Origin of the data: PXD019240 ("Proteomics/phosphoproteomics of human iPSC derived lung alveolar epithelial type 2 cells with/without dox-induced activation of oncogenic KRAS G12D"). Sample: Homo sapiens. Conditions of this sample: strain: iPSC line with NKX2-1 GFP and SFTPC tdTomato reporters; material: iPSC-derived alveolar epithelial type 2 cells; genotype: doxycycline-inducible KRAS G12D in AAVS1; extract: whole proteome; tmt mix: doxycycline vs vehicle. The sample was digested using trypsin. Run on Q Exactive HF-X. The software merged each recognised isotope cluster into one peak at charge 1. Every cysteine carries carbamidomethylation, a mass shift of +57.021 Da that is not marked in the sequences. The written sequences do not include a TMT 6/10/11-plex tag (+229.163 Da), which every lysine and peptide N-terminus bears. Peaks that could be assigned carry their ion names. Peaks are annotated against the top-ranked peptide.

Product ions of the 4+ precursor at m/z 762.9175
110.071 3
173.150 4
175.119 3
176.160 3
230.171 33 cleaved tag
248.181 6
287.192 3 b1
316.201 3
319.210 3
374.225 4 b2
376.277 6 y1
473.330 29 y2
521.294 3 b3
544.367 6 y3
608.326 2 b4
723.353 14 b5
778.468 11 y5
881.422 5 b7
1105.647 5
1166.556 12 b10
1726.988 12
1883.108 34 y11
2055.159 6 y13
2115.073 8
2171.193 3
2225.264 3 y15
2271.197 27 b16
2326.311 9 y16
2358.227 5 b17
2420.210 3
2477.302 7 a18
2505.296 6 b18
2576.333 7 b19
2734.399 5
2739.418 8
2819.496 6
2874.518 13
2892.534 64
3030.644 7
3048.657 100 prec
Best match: GSFSDTGLGDGKMKSDSFAPK (almost certain)
Mods: only the fixed ones
Mass error: -0.0 ppm
Source protein: Thyroid hormone receptor-associated protein 3 (THRAP3, Q9Y2W1)
Residues: 376-396
Stretches of unproven order: G9-D10, G11-D16